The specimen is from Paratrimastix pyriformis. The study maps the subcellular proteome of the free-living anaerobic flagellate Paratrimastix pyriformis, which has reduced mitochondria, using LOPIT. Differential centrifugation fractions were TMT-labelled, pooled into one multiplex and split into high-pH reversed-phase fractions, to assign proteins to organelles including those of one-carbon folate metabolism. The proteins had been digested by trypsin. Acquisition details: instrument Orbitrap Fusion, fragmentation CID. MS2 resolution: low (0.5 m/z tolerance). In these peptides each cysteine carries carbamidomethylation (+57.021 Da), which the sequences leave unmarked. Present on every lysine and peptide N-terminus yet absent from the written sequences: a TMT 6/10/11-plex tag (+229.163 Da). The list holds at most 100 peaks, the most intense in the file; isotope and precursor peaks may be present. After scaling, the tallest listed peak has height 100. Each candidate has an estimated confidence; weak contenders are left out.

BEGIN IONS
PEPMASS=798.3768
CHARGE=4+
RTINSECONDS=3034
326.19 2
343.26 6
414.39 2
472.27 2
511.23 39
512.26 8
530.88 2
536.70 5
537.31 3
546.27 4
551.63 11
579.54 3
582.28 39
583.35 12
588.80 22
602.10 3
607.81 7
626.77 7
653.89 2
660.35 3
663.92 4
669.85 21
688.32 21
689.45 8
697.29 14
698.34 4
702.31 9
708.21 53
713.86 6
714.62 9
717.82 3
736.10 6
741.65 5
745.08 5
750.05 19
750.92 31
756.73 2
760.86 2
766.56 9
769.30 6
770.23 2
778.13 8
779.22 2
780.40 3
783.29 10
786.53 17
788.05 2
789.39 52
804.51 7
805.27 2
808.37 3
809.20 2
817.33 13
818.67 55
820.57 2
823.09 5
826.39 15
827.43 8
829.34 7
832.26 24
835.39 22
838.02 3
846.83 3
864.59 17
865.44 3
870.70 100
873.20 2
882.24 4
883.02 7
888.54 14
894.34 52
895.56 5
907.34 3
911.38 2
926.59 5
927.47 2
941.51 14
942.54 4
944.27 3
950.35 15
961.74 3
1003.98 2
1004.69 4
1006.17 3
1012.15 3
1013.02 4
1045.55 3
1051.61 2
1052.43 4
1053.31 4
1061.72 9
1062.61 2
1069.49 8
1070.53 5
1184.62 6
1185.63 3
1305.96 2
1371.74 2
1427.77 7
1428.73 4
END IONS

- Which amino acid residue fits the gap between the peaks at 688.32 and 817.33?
  gap=129.01; residue=glutamate (E); residue mass=129.04

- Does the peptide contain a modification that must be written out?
  No.

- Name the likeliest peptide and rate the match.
  IETDEQRPTQAHQGGEDQDEDAPAPAR (99%)

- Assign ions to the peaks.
  b21 3+: 870.70
b12 2+: 818.67
b17 3+: 708.21
a5 or b19 3+: 789.39
b22 3+: 894.34
y6: 582.28
y5: 511.23
b18 3+: 750.92
b20 3+: 832.26
y17 3+ or b13 3+: 588.80
y23 3+: 835.39
b16 3+: 669.85
b4: 688.32
b11 2+: 750.05
y26 3+ or b24 3+: 950.35
y8: 826.39
y7: 697.29
y9: 941.51
b5: 817.33
y6 M+1: 583.35
b7 2+: 551.63
b10 2+ or y14 2+: 714.62
b17 2+: 1061.72
b4 M+1: 689.45
y5 M+1: 512.26
y10: 1069.49
y8 M+1: 827.43
b10: 1427.77
y10 M+1: 1070.53
y7 M+1: 698.34
b10 M+1: 1428.73
y9 M+1: 942.54
y8-H2O: 808.37
y16 2+: 846.83
y20 2+: 1045.55
b2: 472.27
b16 2+: 1003.98